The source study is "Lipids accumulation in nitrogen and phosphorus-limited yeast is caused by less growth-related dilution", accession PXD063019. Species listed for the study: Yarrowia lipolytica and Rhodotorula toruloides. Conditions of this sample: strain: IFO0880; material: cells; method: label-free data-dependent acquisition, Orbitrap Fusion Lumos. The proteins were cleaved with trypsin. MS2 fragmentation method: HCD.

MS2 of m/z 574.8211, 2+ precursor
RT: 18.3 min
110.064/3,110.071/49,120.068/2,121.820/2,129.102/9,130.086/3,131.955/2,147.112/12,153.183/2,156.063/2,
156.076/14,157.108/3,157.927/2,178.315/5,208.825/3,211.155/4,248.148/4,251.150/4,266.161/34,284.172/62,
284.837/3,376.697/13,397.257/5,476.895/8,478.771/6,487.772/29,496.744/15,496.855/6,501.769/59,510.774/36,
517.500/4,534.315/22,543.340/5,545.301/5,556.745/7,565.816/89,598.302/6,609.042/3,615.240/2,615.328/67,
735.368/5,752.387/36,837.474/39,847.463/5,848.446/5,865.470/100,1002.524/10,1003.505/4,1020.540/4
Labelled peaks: y(1)+ +K 147.112, y(2)+ +H 284.172, y(3)+ +I 397.257, y(4)+ +H 534.315, b(5)+ 615.328, b(6)+ +H 752.387, b(6)++ 376.697, b(7)+ +I 865.470, b(8)+ +H 1002.524, b(8)++ 501.769, y(1)-H2O+ 129.102, y(1)-NH3+ 130.086, y(2)-H2O+ 266.161, b(5)-NH3+ 598.302, b(7)-H2O+ 847.463, b(7)-NH3+ 848.446, a(7)+ 837.474, precursor-H2O++ 565.816, internal-HI 251.150, imm(H) 110.071
Hits:
  RVLMDHIHK (confidence 0.99)
Theoretical neutral mass: 1147.6284 Da; Precursor error: -0.7 ppm; Matched intensity: 77%; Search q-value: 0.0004; Observed mass: 1147.628 Da; Order not fixed by the main ion series: R1-D5